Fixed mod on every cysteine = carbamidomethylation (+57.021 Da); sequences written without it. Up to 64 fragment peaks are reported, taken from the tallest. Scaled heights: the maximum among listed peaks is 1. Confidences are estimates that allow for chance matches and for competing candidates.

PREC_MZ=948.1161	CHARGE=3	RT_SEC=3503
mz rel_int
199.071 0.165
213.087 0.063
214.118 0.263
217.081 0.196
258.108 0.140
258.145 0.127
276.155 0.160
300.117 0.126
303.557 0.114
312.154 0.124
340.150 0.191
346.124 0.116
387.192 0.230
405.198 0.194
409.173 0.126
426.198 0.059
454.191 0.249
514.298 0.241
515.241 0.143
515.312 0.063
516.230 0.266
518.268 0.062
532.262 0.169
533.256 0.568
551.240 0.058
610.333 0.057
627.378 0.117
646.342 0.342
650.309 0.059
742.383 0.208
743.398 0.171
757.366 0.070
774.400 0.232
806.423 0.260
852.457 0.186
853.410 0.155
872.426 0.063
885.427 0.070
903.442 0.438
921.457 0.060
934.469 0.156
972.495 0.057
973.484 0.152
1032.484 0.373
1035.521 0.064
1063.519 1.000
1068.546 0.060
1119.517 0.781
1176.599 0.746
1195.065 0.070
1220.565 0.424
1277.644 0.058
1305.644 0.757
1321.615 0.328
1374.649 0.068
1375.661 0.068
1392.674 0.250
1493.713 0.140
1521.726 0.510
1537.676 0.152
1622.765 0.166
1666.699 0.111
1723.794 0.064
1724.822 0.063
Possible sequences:
  [Gln->pyro-Glu]-QEVNPVRQEIESETTSEEQIQEEK	confident
Chemical formula: C117H188N32O50; Theoretical neutral mass: 2841.3152 Da; Precursor mass error: +4.0 ppm; Explained intensity: 85%; Observed mass: 2841.326 Da
Fragment matches: 199.071 ES-18 internal; 213.087 a2; 214.118 VN internal; 217.081 ES internal; 258.108 QE internal; 258.145 y2-18; 276.155 y2; 312.154 a3; 340.150 b3; 346.124 ESE internal; 387.192 y3-18; 405.198 y3; 426.198 a4; 454.191 b4; 515.241 y4-18; 516.230 y4-17; 532.262 b9^2; 533.256 y4; 551.240 b5; 610.333 PVRQE internal; 646.342 y5; 650.309 b6; 757.366 y6-17; 774.400 y6; 806.423 b7; 853.410 b15-18^2; 885.427 y7-18; 903.442 y7; 934.469 b8; 1032.484 y8; 1035.521 a9; 1063.519 b9; 1119.517 y9; 1176.599 b10; 1195.065 y20^2; 1220.565 y10; 1277.644 a11; 1305.644 b11; 1321.615 y11; 1374.649 b12-18; 1375.661 b12-17; 1392.674 b12; 1493.713 a13; 1521.726 b13; 1537.676 y13; 1622.765 b14; 1723.794 b15

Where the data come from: This one is from Homo sapiens. Sample conditions: material: aortic valve leaflet; extract: 4 M guanidine hydrochloride extract (core matrisome), deglycosylated. Protease for the digest: trypsin. Instrument: Q Exactive HF, HCD.